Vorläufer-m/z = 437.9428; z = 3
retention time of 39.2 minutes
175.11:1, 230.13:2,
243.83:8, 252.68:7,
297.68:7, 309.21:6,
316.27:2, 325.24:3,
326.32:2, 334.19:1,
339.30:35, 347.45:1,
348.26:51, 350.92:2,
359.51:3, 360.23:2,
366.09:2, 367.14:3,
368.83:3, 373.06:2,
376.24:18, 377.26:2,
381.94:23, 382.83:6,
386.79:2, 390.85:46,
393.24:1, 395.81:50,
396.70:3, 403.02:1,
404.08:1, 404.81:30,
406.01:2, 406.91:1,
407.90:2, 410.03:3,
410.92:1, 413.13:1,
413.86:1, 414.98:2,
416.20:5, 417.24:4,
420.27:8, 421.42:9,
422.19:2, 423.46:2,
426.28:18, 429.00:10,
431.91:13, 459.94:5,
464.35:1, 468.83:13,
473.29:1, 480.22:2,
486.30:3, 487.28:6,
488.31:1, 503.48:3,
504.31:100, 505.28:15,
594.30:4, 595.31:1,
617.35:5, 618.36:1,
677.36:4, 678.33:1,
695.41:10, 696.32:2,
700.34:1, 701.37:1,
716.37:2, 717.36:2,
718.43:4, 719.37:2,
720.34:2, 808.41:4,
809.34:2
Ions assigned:
ion	m/z
y2	504.31
b4 2+	348.26
b5-H2O 2+	395.81
a1	339.30
b5 2+	404.81
y1	376.24
y2 13C	505.28
b6 2+	468.83
prec-H2O 3+	431.91
b4	695.41
y2-NH3	487.28
y3	617.35
b5	808.41
b3	594.30
y4	718.43
b1	367.14
b2	480.22
y1 13C	377.26
b4 13C	696.32
b5 13C	809.34
y4 13C	719.37
b3 13C	595.31
y2-NH3 13C	488.31
y3 13C	618.36
Proposed peptide: [TMT6plex]-HLNTIQK[TMT6plex]
Certainty: 0.99
Chemical formula: C53[13C]8H104N14[15N]2O15
Calculated monoisotopic mass: 1310.8076 Da
Error: -0.8 ppm
Bond coverage: 6 of 6
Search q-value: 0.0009
Protein match: Serine/threonine-protein kinase TAO1 (Taok1, Q5F2E8)
Organism: Mus musculus
Neutral mass: 1310.807 Da

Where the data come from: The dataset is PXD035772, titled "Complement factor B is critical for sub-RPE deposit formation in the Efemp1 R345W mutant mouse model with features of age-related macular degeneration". The sample comes from Mus musculus. The digestion used trypsin. How were the spectra acquired? On Orbitrap Fusion Lumos, using CID. Fragment tolerance: 0.5 m/z.